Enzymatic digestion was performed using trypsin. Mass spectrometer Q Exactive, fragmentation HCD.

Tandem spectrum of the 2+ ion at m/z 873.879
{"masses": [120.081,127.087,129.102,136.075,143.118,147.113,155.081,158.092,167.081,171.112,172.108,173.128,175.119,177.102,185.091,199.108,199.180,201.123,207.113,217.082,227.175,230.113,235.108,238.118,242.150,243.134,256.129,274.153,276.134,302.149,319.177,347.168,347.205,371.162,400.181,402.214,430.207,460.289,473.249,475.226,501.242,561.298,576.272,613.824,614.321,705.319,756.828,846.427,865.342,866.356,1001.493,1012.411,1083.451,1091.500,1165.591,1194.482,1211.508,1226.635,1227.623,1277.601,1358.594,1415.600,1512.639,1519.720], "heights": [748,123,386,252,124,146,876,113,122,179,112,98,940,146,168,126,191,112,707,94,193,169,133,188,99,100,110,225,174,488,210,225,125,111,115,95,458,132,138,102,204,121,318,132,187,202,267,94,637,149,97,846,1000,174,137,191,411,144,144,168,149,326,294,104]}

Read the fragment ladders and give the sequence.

With m/z 873.879 and charge 2+, the precursor has a neutral mass of 1745.743 Da.

y ions read from the C-terminal end; the starting point is water plus a proton (19.018):
y1 175.119: +156.101 = R
y3 347.168: +172.049 = a gap that could be D + G
y4 475.226: +128.058 = Q
y5 576.272: +101.046 = T
y6 705.319: +129.047 = E
y7 865.342: +160.023 = C(+57.02)
y8 1012.411: +147.069 = F
y9 1083.451: +71.040 = A
y10 1211.508: +128.057 = Q
y11 1358.594: +147.086 = F
y12 1415.600: +57.006 = G
y13 1512.639: +97.039 = P
From the last y ion up to MH+: 234.11 = a gap that could be A + Y, or F + S, or H + P

Partial sequence: {234.11}PGFQAFC[Carbamidomethyl]ETQ{172.049}R.

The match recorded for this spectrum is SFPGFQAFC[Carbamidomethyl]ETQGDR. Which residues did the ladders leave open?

SF accounts for the 234.11 gap (calc. 234.100).
GD accounts for the 172.049 gap (calc. 172.048).
The whole peptide comes to 1745.747 Da, against 1745.743 measured.

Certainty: 0.99
Interpreted peaks: 120.081 F immonium, 127.087 int. PG-CO, 155.081 int. PG, 158.092 y1-NH3, 175.119 y1, 207.113 a2, 230.113 int. TQ, 235.108 b2, 276.134 int. FQ, 302.149 int. FPG, 347.168 y3, 430.207 int. PGFQ, 475.226 y4, 501.242 int. PGFQA, 576.272 y5, 705.319 y6, 756.828 y13^2, 865.342 y7, 1012.411 y8, 1083.451 y9, 1194.482 y10-NH3, 1211.508 y10, 1358.594 y11, 1415.600 y12, 1512.639 y13